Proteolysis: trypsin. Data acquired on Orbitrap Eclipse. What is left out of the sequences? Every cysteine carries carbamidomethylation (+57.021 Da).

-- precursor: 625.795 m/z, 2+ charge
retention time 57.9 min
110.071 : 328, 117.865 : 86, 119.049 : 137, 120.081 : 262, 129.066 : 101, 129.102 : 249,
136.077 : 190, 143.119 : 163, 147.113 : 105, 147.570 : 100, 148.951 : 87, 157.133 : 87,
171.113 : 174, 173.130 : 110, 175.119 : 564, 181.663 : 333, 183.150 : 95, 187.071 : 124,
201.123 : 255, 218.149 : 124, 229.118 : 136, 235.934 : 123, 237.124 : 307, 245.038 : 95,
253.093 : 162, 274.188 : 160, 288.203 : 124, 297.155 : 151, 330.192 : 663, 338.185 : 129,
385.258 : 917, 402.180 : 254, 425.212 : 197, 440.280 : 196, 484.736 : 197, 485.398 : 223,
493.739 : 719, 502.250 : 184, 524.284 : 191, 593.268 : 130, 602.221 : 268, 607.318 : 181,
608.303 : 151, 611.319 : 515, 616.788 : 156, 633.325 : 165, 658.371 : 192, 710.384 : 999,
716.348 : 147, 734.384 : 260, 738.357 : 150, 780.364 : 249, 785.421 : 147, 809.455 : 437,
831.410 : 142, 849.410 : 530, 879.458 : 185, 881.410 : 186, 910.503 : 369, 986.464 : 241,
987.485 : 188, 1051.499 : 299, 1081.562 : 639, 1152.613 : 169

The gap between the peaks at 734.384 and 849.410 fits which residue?
For a gap of 115.026, the match is aspartate (D), with residue mass 115.027.

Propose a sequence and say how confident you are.
TYHDSFDPIR - 99%

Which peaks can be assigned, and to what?
mz,ion
110.071,H immonium
120.081,F immonium
136.077,Y immonium
175.119,y1
237.124,a2
288.203,y2
385.258,y3
402.180,b3
425.212,y7^2
484.736,y8-H2O^2
493.739,y8^2
616.788,prec-H2O^2
734.384,y6
831.410,y7-H2O
849.410,y7
986.464,y8

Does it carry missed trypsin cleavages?
Missed sites: 0.